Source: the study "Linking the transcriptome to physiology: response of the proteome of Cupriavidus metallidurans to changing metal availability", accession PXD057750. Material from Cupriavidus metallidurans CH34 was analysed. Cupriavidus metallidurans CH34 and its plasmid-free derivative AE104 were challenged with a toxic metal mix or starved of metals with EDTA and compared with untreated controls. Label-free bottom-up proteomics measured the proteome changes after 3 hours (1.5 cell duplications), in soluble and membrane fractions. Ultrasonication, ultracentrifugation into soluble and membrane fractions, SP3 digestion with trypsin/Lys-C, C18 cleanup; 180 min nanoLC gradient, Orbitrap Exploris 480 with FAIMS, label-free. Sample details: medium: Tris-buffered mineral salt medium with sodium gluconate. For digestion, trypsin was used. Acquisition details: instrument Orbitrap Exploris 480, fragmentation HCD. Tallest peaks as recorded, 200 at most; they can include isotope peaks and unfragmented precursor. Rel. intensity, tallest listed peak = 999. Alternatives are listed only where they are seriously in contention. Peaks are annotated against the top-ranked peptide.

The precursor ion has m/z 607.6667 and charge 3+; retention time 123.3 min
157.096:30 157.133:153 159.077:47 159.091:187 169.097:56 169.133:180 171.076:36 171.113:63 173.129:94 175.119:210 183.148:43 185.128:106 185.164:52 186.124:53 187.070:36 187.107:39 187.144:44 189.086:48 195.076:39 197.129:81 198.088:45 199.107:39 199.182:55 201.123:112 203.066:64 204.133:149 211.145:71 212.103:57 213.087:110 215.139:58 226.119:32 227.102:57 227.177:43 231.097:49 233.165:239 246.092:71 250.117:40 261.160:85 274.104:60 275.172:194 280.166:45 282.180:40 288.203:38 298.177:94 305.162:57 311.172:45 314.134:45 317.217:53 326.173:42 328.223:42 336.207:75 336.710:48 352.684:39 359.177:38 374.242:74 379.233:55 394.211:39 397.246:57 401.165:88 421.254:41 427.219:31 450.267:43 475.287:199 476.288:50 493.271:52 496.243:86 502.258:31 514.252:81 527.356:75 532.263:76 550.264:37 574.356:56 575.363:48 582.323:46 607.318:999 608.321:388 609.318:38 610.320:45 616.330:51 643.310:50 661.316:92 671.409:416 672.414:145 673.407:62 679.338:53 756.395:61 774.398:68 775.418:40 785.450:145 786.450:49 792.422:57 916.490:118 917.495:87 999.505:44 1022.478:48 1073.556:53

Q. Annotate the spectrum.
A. y2 204.133, y3 275.172, y4 374.242, y5 475.287, y6 574.356, y7 671.409, y7^2 336.207, y8 785.450, y9 916.490, b2 261.160, b6 679.338, b7 792.422, y2-H2O 186.124, y2-NH3 187.107, b6-H2O 661.316, b7-H2O 774.398, a2 233.165, internal PVT-H2O 280.166, internal PVT 298.177, internal NPV 311.172, internal TLL 328.223, internal LMN 359.177, internal PVTV 397.246, y7^2 iso1 336.710, y5 iso1 476.288, y7 iso1 672.414, y8 iso1 786.450, y9 iso1 917.495

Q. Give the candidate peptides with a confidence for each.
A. IFSTETLLMNPVTVAGK
ID confidence: confident, 99%
Competing matches: none